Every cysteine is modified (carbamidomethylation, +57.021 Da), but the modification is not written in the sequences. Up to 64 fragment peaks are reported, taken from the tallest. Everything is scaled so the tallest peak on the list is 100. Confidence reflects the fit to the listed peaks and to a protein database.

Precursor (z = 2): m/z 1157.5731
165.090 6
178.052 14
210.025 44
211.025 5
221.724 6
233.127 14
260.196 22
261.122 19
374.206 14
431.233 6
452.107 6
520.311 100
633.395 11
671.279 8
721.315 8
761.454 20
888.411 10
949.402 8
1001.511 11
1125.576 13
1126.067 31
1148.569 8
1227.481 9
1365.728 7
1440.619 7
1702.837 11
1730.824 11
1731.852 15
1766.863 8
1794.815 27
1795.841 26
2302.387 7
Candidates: no peptide assigned

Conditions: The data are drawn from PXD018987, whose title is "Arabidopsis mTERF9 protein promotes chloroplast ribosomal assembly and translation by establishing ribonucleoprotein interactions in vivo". The specimen is from Arabidopsis thaliana. Analysis was carried out on Q Exactive.